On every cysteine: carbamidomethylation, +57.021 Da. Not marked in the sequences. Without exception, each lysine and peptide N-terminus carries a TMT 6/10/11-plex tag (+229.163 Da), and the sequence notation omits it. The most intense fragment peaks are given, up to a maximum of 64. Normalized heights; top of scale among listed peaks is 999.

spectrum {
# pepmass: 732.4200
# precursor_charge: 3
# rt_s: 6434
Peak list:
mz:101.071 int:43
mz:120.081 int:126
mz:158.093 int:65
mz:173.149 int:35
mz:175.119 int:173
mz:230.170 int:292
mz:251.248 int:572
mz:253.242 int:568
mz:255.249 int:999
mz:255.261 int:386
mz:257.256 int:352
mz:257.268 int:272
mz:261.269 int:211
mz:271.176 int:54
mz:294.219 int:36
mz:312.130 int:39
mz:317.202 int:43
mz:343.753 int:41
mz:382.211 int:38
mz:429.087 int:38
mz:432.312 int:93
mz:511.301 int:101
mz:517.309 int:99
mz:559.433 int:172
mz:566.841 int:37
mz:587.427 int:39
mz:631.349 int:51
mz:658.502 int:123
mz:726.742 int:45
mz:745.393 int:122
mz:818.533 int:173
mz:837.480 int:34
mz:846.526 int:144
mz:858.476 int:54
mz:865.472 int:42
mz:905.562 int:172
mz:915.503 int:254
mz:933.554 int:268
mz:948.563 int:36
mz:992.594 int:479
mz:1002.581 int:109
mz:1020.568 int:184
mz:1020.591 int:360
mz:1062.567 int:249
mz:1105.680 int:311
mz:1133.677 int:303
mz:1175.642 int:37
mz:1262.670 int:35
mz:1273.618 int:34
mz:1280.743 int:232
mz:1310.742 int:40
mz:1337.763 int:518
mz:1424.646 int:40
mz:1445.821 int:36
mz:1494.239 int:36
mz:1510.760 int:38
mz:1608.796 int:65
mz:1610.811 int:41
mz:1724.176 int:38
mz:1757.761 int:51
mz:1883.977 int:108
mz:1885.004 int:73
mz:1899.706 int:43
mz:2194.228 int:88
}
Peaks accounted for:
y1 +R: 175.12
y4 +TQL: 517.31
y5 +N: 631.35
y6 +N: 745.39
y7 +I: 858.48
y8 +G: 915.50
y9 +F: 1062.57
y10 +I: 1175.64
y11 +S: 1262.67
y14 +VCS: 1608.80
b1 +K: 587.43
b1(2+): 294.22
b2(2+) +V: 343.75
b3 +C: 846.53
b4 +S: 933.55
b5 +S: 1020.59
b6 +I: 1133.68
b7 +F: 1280.74
b8 +G: 1337.76
y1-NH3: 158.09
y2-NH3: 271.18
b5-H2O: 1002.58
a1: 559.43
a2: 658.50
a3: 818.53
a4: 905.56
a5: 992.59
a6: 1105.68
precursor-NH3(3+): 726.74
imm. Q: 101.07
imm. F: 120.08
cleaved tag: 230.17
Putative peptide: KVCSSIFGINNTQLR
Assignment confidence: 99%
Modifications: only the fixed ones
Elemental formula: C90[13C]8H165N25[15N]2O27S
Share of listed intensity explained: 52%
Species: Cyprinodon variegatus
Order not shown by the fragments: T12-L14

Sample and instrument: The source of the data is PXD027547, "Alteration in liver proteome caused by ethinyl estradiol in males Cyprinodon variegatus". Sample: Cyprinodon variegatus. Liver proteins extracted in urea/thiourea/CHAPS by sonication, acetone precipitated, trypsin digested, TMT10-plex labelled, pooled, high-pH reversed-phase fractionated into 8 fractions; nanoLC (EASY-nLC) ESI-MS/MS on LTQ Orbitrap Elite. Sample conditions: run type: fraction series; material: liver; sex: male; TMT mix: 5 ethinyl estradiol 100 ng/L pools and 5 solvent control (DMSO) pools; time: 7 days exposure. Digestion of the proteins employed trypsin. Instrument = LTQ Orbitrap Elite.